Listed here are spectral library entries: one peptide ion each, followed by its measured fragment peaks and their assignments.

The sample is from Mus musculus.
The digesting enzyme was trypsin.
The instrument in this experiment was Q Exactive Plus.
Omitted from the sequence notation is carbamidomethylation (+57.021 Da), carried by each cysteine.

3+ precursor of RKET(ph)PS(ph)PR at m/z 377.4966
129.103,0.034
147.899,0.019
149.024,0.029
175.120,0.070 <y1>
207.625,0.044 <b3^2>
228.632,0.042
235.148,0.093
240.140,0.093
249.146,0.447 <b4-H3PO4^2>
268.176,0.063 <b2-NH3>
268.616,0.121 <y4^2>
270.152,0.065
272.173,0.869 <y2>
306.177,0.114
312.180,0.817
318.184,0.405
332.182,0.339
344.839,0.429 <p-H3PO4^3>
359.066,0.099
361.063,0.164
369.185,0.207
414.245,0.238 <b3>
438.245,1.000 <y4-H3PO4>
497.284,0.627 <b4-H3PO4>
566.302,0.364
640.455,0.335
640.841,0.301
Match probability: 99%